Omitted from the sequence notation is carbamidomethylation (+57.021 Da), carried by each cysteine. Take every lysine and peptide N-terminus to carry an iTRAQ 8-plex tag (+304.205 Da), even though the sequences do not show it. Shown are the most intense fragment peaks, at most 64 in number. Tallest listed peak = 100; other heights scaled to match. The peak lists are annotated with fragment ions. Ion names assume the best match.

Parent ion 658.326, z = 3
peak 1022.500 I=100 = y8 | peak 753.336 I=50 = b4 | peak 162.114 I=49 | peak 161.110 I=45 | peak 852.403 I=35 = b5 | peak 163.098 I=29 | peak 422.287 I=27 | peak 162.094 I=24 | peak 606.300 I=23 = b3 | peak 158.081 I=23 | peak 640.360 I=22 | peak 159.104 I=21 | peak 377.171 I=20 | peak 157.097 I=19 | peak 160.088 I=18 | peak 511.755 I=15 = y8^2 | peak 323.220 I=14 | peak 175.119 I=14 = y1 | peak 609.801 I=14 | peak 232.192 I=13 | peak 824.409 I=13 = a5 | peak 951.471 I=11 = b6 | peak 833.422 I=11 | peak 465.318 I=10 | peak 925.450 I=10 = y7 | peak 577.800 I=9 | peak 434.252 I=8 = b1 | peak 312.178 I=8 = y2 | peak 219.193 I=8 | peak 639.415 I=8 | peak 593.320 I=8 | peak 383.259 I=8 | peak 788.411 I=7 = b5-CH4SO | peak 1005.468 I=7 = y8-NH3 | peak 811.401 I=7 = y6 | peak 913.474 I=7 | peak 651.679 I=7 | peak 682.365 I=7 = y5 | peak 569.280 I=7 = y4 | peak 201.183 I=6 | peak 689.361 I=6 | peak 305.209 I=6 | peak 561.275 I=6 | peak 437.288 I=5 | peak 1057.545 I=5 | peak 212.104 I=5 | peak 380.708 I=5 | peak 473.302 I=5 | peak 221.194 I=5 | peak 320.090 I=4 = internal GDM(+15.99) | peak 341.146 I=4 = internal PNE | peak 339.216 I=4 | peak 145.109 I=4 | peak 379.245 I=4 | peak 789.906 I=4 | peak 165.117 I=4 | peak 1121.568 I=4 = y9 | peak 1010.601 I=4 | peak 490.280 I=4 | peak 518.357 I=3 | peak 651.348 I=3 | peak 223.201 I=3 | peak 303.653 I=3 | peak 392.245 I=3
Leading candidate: EGDM(+15.99)VVPNEIQEHR (confident)
Modified residues: oxidation on M4; Chemical formula: C75[13C]7H133N24[15N]O29S; Cleavages seen: 11 of 13; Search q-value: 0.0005; Protein match: histone acetyltransferase (PHATRDRAFT_45764, B7FZQ7); Protein positions: 1170-1183; Residues the ladder does not order: G2-D3, Q11-E12

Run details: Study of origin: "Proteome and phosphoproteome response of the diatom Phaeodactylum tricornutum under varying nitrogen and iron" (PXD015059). The sample was taken from Phaeodactylum tricornutum. Experimental condition: material: cells. Proteins were digested with trypsin. Instrument = LTQ Orbitrap Velos.